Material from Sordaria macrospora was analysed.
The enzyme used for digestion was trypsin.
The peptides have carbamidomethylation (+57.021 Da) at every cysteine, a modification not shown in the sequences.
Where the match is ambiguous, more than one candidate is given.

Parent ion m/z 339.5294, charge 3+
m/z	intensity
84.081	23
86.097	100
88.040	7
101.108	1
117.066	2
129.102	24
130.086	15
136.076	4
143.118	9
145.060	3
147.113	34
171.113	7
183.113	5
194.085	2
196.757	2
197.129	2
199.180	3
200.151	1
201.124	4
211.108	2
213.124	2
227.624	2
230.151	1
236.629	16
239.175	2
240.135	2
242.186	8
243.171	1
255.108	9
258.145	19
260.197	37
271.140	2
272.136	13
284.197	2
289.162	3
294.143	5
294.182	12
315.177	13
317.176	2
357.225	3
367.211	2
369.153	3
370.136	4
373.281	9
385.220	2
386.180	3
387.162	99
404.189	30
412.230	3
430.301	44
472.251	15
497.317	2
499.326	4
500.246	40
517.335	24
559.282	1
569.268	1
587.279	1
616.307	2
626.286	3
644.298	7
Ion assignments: y1 147.113; y2 260.197; y3 373.281; y4 430.301; y5 517.335; b2 272.136; b3 387.162; b3^2+ 194.085; b4 500.246; b5 587.279; b5^2+ 294.143; b6 644.298; y1-H2O 129.102; y1-NH3 130.086; y2-H2O 242.186; y2-NH3 243.171; y5-H2O 499.326; b2-NH3 255.108; b3-H2O 369.153; b3-NH3 370.136; b5-H2O 569.268; b6-H2O 626.286; a1 88.040; a4 472.251; a5 559.282; a6 616.307; int(SG-CO) 117.066; int(GL-CO) 143.118; int(SG) 145.060; int(GL) 171.113; int(IS-H2O) 183.113; int(IS) 201.124; int(ISG-H2O) 240.135; int(ISG) 258.145; int(GLL) 284.197; int(RDI) 385.220; imm(K-NH3) 84.081; imm(L/I) 86.097; imm(K) 101.108
Possible peptides: {"DRDISGLLK": "99%"}
Mods: none; Elemental formula: C43H77N13O15; Mass error: +0.2 ppm; Matched intensity: 84%; Cleavages seen: 7 of 8; Protein match: HAM1-like N-terminal domain-containing protein (SMACR_08338, A0A8S8ZQS4); Organism: Sordaria macrospora; Order not fixed by the main ion series: D1-R2